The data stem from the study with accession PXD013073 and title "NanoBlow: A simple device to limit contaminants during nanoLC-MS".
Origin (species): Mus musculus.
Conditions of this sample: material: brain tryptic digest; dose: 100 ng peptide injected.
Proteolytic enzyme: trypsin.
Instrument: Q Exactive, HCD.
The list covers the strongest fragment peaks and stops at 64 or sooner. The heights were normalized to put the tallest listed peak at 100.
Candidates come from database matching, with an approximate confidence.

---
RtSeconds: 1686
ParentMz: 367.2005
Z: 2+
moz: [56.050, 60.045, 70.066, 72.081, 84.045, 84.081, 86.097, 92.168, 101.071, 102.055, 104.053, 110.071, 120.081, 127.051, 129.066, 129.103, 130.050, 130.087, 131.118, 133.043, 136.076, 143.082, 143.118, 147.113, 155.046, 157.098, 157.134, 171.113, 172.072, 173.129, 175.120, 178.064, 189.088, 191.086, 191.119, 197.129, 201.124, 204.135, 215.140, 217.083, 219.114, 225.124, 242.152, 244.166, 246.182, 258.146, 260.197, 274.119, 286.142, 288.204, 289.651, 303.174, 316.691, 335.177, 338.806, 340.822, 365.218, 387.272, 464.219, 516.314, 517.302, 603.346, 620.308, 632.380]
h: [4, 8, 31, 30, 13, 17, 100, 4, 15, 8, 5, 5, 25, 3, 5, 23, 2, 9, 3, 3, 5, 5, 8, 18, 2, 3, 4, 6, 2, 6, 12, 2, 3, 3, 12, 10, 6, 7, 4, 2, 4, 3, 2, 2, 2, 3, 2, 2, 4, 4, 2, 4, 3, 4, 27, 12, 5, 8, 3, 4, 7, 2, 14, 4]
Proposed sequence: LGVEMGK (confidence 99%)
Elemental formula: C31H56N8O10S; Monoisotopic mass: 732.3840 Da; Precursor error: +3.3 ppm; Intensity explained: 48%; Cleavages seen: 6 of 6; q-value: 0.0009; Protein match: Phosphoribosyl pyrophosphate synthase-associated protein 2 (Prpsap2, Q8R574); Protein positions: 42-48; Observed mass: 732.386 Da; Order taken from the database: none
Annotation:
147.113	y1 +K
204.135	y2 +G
335.177	y3 +M
464.219	y4 +E
620.308	y6 +GV
171.113	b2 +LG
129.103	y1-H2O
130.087	y1-NH3
143.118	a2
286.142	int. GVE
72.081	imm V
84.045	imm E-H2O
84.081	imm K-NH3
86.097	imm L/I
102.055	imm E
104.053	imm M